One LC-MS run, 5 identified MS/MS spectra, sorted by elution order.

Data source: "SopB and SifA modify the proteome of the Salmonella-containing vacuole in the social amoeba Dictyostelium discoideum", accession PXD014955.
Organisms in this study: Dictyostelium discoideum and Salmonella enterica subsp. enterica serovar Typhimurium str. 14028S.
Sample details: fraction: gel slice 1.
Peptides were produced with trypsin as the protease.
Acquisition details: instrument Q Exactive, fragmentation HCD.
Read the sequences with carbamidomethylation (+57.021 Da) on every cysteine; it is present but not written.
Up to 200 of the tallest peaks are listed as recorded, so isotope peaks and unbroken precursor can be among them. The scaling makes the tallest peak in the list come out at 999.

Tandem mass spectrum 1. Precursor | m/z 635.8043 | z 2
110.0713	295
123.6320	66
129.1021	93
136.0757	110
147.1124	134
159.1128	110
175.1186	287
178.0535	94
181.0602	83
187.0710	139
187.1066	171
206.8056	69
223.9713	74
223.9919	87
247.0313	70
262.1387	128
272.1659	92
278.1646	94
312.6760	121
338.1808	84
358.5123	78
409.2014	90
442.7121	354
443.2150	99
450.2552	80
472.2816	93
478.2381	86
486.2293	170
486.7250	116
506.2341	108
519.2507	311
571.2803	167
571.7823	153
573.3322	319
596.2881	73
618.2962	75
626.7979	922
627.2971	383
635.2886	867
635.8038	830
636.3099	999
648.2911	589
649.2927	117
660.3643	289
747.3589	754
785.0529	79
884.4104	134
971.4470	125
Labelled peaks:
175.1186	y1 +R
519.2507	y4 +SQE
648.2911	y5 +E
747.3589	y6 +V
884.4104	y7 +H
442.7121	y7++
971.4470	y8 +S
486.2293	y8++
571.2803	y10++ +GL
187.0710	b2 +EG
506.2341	b5-H2O
626.7979	precursor-H2O++
635.8038	precursor++
338.1808	int. LSH
110.0713	immonium H
443.2150	y7++ isotope
571.7823	y10++ isotope
627.2971	precursor-H2O++ isotope
636.3099	precursor++ isotope
649.2927	y5 isotope
Call: EGLSHVESQER - very strong, 99%
Modifications: none | Bonds covered: 8 of 10 | Organism: Dictyostelium discoideum | Observed mass: 1269.594 Da | Order not shown by the fragments: S8-E10

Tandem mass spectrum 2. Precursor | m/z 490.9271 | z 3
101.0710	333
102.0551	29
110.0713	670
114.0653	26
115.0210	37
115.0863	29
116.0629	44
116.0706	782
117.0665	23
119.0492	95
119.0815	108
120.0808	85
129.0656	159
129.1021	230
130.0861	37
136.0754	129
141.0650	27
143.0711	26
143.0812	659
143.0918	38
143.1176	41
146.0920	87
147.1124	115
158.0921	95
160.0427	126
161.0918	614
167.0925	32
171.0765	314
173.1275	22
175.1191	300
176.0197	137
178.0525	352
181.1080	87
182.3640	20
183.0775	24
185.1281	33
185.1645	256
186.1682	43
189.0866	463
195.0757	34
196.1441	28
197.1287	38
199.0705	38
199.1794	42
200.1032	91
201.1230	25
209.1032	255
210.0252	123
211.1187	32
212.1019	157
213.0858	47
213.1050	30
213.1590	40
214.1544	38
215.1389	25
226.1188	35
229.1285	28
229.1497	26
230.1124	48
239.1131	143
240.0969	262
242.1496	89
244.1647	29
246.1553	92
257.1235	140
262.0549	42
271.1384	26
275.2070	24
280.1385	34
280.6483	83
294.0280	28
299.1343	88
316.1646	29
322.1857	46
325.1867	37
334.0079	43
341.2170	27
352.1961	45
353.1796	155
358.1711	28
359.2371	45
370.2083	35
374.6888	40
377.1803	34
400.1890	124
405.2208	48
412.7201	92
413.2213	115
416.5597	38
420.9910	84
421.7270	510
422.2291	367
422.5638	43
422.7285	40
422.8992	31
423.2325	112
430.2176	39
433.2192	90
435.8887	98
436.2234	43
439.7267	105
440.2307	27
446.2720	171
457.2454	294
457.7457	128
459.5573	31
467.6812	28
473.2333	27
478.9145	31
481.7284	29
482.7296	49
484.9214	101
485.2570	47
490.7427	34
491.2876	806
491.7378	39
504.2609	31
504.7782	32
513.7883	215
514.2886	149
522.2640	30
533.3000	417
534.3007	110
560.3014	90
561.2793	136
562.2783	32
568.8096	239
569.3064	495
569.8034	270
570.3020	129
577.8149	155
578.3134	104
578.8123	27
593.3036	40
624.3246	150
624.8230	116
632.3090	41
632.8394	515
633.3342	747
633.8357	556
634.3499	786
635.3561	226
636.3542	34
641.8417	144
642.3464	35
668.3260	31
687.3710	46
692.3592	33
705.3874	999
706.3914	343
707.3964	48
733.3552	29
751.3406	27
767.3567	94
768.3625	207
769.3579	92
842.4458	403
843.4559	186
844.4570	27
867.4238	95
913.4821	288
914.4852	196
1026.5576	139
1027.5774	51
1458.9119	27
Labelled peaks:
175.1191	y1 +R
246.1553	y2 +A
359.2371	y3 +L
446.2720	y4 +S
533.3000	y5 +S
634.3499	y6 +T
705.3874	y7 +A
842.4458	y8 +H
421.7270	y8++
913.4821	y9 +A
457.2454	y9++
1026.5576	y10 +L
513.7883	y10++
577.8149	y11++ +Q
641.8417	y12++ +Q
189.0866	b2 +ST
158.0921	y1-NH3
229.1285	y2-NH3
687.3710	y7-H2O
412.7201	y8-H2O++
504.7782	y10-H2O++
568.8096	y11-H2O++
569.3064	y11-NH3++
632.8394	y12-H2O++
633.3342	y12-NH3++
171.0765	b2-H2O
299.1343	b3-H2O
374.6888	b7-H2O++
161.0918	a2
484.9214	precursor-H2O+++
173.1275	int. SL-CO
181.1080	int. AH-CO
185.1281	int. LA
201.1230	int. SL
209.1032	int. AH
212.1019	int. TQ-H2O
214.1544	int. QL-CO
230.1124	int. TQ
242.1496	int. QL
257.1235	int. QQ
280.1385	int. AHA
322.1857	int. LAH
358.1711	int. TQQ
370.2083	int. QQL
101.0710	immonium Q
110.0713	immonium H
213.1050	int. TQ-H2O isotope
422.2291	y8++ isotope
422.7285	y8++ 2nd isotope
457.7457	y9++ isotope
485.2570	precursor-H2O+++ isotope
514.2886	y10++ isotope
534.3007	y5 isotope
569.8034	y11-NH3++ isotope
570.3020	y11-NH3++ 2nd isotope
578.3134	y11++ isotope
578.8123	y11++ 2nd isotope
633.8357	y12-NH3++ isotope
635.3561	y6 isotope
636.3542	y6 2nd isotope
642.3464	y12++ isotope
706.3914	y7 isotope
707.3964	y7 2nd isotope
843.4559	y8 isotope
844.4570	y8 2nd isotope
914.4852	y9 isotope
Call: STQQLAHATSSLAR - very strong, 99%
Modifications: none | Bonds covered: 12 of 13 | Organism: Dictyostelium discoideum | Observed mass: 1469.759 Da | Order not shown by the fragments: S1-T2

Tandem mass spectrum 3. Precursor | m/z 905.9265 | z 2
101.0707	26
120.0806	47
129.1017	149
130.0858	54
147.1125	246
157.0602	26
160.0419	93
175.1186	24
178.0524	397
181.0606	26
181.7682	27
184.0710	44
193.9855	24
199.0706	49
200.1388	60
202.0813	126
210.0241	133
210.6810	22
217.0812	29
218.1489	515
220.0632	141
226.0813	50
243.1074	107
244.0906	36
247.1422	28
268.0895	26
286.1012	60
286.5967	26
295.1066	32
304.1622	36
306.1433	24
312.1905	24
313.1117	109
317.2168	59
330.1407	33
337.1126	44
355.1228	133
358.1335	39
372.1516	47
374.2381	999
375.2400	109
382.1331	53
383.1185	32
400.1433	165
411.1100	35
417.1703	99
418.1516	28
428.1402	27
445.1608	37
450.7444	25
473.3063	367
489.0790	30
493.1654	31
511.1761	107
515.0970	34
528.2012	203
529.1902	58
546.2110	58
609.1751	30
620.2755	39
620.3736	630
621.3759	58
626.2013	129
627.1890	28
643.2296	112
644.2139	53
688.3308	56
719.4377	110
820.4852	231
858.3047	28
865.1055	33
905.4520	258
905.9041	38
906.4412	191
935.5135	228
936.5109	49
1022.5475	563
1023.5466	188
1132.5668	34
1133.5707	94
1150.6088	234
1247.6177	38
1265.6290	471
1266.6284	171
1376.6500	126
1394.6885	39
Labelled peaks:
147.1125	y1 +K
218.1489	y2 +A
317.2168	y3 +V
374.2381	y4 +G
473.3063	y5 +V
620.3736	y6 +F
719.4377	y7 +V
820.4852	y8 +T
935.5135	y9 +D
1022.5475	y10 +S
1150.6088	y11 +Q
1265.6290	y12 +D
217.0812	b2 +ES
418.1516	b4 +SN
546.2110	b5 +Q
129.1017	y1-H2O
130.0858	y1-NH3
200.1388	y2-H2O
1133.5707	y11-NH3
1247.6177	y12-H2O
1376.6500	y13-NH3
199.0706	b2-H2O
286.1012	b3-H2O
400.1433	b4-H2O
528.2012	b5-H2O
529.1902	b5-NH3
643.2296	b6-H2O
644.2139	b6-NH3
184.0710	int. SN-H2O
202.0813	int. SN
243.1074	int. NQ
244.0906	int. QD
247.1422	int. VF
304.1622	int. FVG
330.1407	int. SNQ
358.1335	int. NQD
372.1516	int. QDQ
417.1703	int. SSNQ
101.0707	immonium Q
120.0806	immonium F
375.2400	y4 isotope
621.3759	y6 isotope
936.5109	y9 isotope
1023.5466	y10 isotope
1266.6284	y12 isotope
Call: ESSNQDQSDTVFVGVAK - very strong, 99%
Modifications: none | Bonds covered: 14 of 16 | Organism: Dictyostelium discoideum | Observed mass: 1809.838 Da | Order not shown by the fragments: E1-S2, S3-N4

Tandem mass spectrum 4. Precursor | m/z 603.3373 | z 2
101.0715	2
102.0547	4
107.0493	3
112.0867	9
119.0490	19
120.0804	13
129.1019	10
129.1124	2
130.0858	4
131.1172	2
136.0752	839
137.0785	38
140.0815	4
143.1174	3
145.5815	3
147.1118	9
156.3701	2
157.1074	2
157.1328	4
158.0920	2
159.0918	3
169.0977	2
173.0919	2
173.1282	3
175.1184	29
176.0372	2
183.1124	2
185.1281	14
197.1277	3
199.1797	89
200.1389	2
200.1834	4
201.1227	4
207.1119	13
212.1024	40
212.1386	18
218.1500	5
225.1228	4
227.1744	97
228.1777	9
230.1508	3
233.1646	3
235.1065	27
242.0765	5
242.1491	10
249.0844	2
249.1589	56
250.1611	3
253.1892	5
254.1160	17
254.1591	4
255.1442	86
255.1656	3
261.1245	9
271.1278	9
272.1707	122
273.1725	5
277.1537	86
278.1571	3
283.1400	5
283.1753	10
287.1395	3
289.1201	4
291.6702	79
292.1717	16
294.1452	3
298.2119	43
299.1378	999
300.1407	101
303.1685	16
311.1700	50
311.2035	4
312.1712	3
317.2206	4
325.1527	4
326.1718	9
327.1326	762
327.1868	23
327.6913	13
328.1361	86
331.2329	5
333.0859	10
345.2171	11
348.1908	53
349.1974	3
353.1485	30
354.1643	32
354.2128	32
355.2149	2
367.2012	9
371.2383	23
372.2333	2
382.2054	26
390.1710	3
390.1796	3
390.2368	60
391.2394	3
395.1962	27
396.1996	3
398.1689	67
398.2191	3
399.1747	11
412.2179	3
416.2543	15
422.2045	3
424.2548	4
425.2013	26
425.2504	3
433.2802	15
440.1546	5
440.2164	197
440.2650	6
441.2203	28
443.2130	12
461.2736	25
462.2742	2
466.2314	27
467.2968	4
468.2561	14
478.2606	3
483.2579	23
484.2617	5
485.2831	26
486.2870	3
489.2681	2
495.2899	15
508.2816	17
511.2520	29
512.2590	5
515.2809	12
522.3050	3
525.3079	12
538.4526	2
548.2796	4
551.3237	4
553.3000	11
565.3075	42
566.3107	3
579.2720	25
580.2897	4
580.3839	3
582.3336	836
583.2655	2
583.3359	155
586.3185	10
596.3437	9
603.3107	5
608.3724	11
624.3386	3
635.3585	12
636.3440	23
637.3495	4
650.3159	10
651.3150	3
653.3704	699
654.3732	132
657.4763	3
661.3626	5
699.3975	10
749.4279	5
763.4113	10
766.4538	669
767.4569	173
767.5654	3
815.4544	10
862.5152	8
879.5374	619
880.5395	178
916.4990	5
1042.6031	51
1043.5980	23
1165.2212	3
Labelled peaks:
175.1184	y1 +R
272.1707	y2 +P
371.2383	y3 +V
485.2831	y4 +N
582.3336	y5 +P
291.6702	y5++
653.3704	y6 +A
327.1868	y6++
766.4538	y7 +L
879.5374	y8 +L
1042.6031	y9 +Y
327.1326	b2 +YY
440.2164	b3 +L
553.3000	b4 +L
624.3386	b5 +A
157.1074	y1-H2O
158.0920	y1-NH3
254.1591	y2-H2O
255.1442	y2-NH3
354.2128	y3-NH3
468.2561	y4-NH3
565.3075	y5-NH3
636.3440	y6-NH3
749.4279	y7-NH3
862.5152	y8-NH3
422.2045	b3-H2O
299.1378	a2
412.2179	a3
525.3079	a4
596.3437	a5
157.1328	int. LA-CO
169.0977	int. AP
185.1281	int. LA
197.1277	int. VP
199.1797	int. LL-CO
212.1024	int. PN
227.1744	int. LL
249.1589	int. YL-CO
277.1537	int. YL
283.1400	int. APN
298.2119	int. LLA
311.1700	int. PNV
382.2054	int. APNV
390.2368	int. YLL
461.2736	int. YLLA
112.0867	immonium R-NH3
129.1124	immonium R
136.0752	immonium Y
137.0785	immonium Y isotope
200.1834	int. LL-CO isotope
228.1777	int. LL isotope
250.1611	int. YL-CO isotope
273.1725	y2 isotope
278.1571	int. YL isotope
292.1717	y5++ isotope
300.1407	a2 isotope
312.1712	int. PNV isotope
327.6913	y6++ isotope
328.1361	b2 isotope
355.2149	y3-NH3 isotope
391.2394	int. YLL isotope
441.2203	b3 isotope
462.2742	int. YLLA isotope
486.2870	y4 isotope
566.3107	y5-NH3 isotope
583.3359	y5 isotope
637.3495	y6-NH3 isotope
654.3732	y6 isotope
767.4569	y7 isotope
880.5395	y8 isotope
1043.5980	y9 isotope
Call: YYLLAPNVPR - very strong, 99%
Modifications: none | Bonds covered: 9 of 9 | Organism: Dictyostelium discoideum | Observed mass: 1204.660 Da | Order not shown by the fragments: none

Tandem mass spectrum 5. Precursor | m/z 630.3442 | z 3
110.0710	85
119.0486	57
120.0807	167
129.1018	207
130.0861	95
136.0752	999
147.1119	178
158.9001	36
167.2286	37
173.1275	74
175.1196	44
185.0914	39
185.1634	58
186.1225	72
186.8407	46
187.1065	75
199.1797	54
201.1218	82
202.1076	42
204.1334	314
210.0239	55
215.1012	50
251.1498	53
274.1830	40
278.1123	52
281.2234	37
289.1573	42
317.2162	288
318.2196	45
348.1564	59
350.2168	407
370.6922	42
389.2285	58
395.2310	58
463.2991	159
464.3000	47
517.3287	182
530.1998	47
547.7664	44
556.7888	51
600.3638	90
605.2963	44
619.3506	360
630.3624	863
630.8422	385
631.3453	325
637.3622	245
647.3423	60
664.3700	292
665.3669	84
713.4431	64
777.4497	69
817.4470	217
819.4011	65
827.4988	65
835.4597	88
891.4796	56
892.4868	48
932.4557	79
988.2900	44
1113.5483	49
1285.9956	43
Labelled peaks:
147.1119	y1 +K
204.1334	y2 +G
317.2162	y3 +L
517.3287	y5 +SI
664.3700	y6 +M(ox)
777.4497	y7 +I
389.2285	y7++
350.2168	b3 +VLH
463.2991	b4 +I
637.3622	b6 +SS
835.4597	b8 +PT
556.7888	b10++ +YN
129.1018	y1-H2O
130.0861	y1-NH3
186.1225	y2-H2O
187.1065	y2-NH3
600.3638	y6-CH4SO
647.3423	y6-NH3
827.4988	y8-CH4SO
619.3506	b6-H2O
817.4470	b8-H2O
185.1634	a2
173.1275	int. IS-CO
185.0914	int. SP
201.1218	int. IS
251.1498	int. LH
278.1123	int. YN
348.1564	int. IM(ox)S
110.0710	immonium H
136.0752	immonium Y
318.2196	y3 isotope
464.3000	b4 isotope
Call: VLHISSPTYNIM(ox)SILGK - very strong, 99%
Modifications: oxidation on M12 | Bonds covered: 10 of 16 | Organism: Dictyostelium discoideum | Observed mass: 1888.011 Da | Order not shown by the fragments: V1-H3, P7-T8, Y9-N10, S13-I14